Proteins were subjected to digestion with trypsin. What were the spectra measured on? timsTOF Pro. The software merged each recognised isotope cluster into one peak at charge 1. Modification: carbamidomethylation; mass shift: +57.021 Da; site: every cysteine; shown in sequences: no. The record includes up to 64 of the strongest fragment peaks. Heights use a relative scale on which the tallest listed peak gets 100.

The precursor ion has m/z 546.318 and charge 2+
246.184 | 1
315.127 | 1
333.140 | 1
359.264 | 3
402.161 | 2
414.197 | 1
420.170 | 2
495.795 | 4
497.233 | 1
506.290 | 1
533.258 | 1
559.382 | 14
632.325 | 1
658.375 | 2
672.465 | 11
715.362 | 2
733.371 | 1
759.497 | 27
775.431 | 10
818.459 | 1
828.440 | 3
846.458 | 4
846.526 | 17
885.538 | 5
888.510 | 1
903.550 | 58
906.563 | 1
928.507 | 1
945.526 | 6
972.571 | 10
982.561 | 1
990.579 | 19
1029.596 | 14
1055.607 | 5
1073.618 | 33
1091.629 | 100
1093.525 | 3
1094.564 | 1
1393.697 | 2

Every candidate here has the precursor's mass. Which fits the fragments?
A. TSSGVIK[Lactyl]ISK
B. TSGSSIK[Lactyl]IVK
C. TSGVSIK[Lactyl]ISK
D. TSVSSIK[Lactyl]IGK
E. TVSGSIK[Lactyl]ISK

B, sequence TSGSSIK[Lactyl]IVK.

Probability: 90%
Fragment assignments:
- 246.184: y2
- 359.264: y3
- 559.382: y4
- 672.465: y5
- 759.497: y6
- 846.526: y7
- 903.550: y8
- 990.579: y9
- 495.795: y9(2+)
- 333.140: b4
- 420.170: b5
- 533.258: b6
- 733.371: b7
- 846.458: b8
- 945.526: b9
- 885.538: y8-18
- 972.571: y9-18
- 315.127: b4-18
- 402.161: b5-18
- 715.362: b7-18
- 828.440: b8-18
- 928.507: b9-17
- 818.459: a8
- 1091.629: parent